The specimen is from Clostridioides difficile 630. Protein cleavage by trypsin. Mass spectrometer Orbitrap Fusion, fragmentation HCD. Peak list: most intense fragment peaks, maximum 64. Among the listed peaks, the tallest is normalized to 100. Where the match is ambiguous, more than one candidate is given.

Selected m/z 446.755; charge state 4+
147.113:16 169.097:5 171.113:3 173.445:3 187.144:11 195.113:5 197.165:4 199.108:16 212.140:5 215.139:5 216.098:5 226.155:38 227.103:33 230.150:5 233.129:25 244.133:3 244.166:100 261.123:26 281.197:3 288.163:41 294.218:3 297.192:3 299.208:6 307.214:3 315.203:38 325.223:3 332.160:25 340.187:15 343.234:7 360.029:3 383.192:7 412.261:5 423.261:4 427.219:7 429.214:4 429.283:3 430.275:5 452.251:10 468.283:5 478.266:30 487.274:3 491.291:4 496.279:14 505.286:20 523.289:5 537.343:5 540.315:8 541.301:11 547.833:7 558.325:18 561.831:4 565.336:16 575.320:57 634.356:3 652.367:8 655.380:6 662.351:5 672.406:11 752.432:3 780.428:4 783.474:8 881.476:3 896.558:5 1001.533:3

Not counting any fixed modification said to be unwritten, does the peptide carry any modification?
No.

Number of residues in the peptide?
Length: 16 residues.

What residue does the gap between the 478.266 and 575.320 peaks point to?
Taking the difference yields 97.054, in agreement with proline (P), residue mass 97.053.

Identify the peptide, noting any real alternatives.
1. KTISQPKPELSPYAPK (confidence 0.99)

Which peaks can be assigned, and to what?
244.166 y2, 575.320 y5, 288.163 y5²⁺, 226.155 y2-H2O, 315.203 y3, 227.103 internal PE, 478.266 y4, 261.123 internal PY, 233.129 internal PY-CO, 332.160 internal PYA, 505.286 b9²⁺, 558.325 b5, 199.108 internal PE-CO, 147.113 y1, 565.336 internal PKPEL, 340.187 internal PEL, 496.279 b9-H2O²⁺, 541.301 b5-NH3, 187.144 internal TI-CO, 452.251 y12³⁺, 540.315 b5-H2O, 652.367 internal PKPELS, 783.474 b7, 343.234 b3, 427.219 internal PELS, 655.380 b6, 216.098 internal SQ, 662.351 y6, 169.097 internal AP, 230.150 b2, 215.139 internal TI, 468.283 internal KPEL, 212.140 b2-H2O, 429.214 internal PYAP, 561.831 b10²⁺, 325.223 b3-H2O, 1001.533 y9, 297.192 y3-H2O